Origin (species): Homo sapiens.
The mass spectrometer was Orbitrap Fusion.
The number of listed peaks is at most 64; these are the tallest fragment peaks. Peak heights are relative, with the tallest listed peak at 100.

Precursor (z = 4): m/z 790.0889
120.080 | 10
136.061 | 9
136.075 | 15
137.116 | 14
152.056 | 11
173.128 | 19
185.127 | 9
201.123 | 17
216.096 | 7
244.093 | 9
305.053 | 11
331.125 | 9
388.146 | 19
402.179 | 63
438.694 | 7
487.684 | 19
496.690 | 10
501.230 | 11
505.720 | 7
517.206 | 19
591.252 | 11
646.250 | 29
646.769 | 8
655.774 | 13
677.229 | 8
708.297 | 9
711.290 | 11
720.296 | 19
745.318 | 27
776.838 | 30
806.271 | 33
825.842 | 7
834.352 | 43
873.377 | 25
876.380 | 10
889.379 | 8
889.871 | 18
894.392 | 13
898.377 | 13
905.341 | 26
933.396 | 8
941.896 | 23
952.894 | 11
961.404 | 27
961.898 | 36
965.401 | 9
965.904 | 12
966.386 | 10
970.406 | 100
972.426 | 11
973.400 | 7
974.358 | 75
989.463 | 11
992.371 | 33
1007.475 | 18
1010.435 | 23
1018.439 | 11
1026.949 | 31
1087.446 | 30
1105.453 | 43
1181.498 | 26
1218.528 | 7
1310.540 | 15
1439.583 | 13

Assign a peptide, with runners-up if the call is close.
1. K[Label:13C(6)15N(2)]DS[Phospho]EEEVSLLGSQDIEEGNHQVEDGC[Carbamidomethyl]R[Label:13C(6)15N(4)] | 0.99

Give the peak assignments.
y17²⁺ = 970.406, b8-H2O = 974.358, y3 = 402.179, y14²⁺ = 834.352, b9 = 1105.453, y17-NH3²⁺ = 961.898, b8 = 992.371, b6 = 806.271, y18²⁺ = 1026.949, y13²⁺ = 776.838, b9-H2O = 1087.446, y5 = 646.250, y6 = 745.318, y17-H2O²⁺ = 961.404, b7 = 905.341, y10 = 1181.498, y7 = 873.377, y16²⁺ = 941.896, y8 = 1010.435, y12²⁺ = 720.296, y4 = 517.206, internal SL-CO = 173.128, internal GSQD = 388.146, b8-H2O²⁺ = 487.684, b9-H3PO4 = 1007.475, y15-NH3²⁺ = 889.871, internal SL = 201.123, y11 = 1310.540, y11²⁺ = 655.774, b8-H3PO4 = 894.392, y15²⁺ = 898.377, y12 = 1439.583, y12-H2O²⁺ = 711.290, y10²⁺ = 591.252, y18-NH3²⁺ = 1018.439, b8²⁺ = 496.690, y1 = 185.127, b6-H3PO4 = 708.297, internal SQD = 331.125, internal QD = 244.093, y11-H2O²⁺ = 646.769, y15-H2O²⁺ = 889.379, b5 = 677.229, internal SQ = 216.096, b10 = 1218.528, y14-NH3²⁺ = 825.842, y8²⁺ = 505.720

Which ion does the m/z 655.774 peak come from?
What appears at m/z 655.774 is y11²⁺, namely the last 11 residues (EGNHQVEDGCR), charge 2+.

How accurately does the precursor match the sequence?
The error is -1.4 ppm relative to the theoretical m/z of 790.0900.